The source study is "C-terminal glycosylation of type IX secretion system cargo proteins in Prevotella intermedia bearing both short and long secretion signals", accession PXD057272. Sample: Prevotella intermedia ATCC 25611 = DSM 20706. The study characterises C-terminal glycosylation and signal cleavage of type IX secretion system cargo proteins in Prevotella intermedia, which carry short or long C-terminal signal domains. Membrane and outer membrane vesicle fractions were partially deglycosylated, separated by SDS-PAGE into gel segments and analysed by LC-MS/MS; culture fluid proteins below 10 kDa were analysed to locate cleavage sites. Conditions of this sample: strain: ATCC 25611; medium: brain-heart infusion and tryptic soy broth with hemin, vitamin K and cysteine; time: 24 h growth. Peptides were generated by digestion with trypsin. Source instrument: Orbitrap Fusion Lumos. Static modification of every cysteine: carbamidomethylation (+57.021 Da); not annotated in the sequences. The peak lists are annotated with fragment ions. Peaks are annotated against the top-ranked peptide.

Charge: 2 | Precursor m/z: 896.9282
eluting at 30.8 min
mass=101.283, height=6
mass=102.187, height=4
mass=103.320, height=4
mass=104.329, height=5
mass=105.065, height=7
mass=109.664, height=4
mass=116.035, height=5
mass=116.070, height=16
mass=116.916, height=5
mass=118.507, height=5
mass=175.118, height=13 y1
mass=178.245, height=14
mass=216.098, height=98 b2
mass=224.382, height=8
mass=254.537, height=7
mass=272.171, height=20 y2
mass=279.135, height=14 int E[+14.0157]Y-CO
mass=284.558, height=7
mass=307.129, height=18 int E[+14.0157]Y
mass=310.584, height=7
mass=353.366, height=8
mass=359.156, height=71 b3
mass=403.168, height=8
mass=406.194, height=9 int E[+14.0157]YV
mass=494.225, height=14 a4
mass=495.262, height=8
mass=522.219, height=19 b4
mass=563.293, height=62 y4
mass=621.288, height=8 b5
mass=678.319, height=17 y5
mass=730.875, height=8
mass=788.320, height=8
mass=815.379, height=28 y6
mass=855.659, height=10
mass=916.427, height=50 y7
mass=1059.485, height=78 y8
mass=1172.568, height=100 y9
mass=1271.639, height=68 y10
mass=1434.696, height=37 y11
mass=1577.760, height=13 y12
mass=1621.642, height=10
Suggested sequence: SQE[+14.0157]YVIE[+14.0157]THDQYPR, 0.90
Intensity explained: 82%
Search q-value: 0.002
Precursor neutral mass: 1791.842 Da
Residues the ladder does not order: S1-Q2, Q11-Y12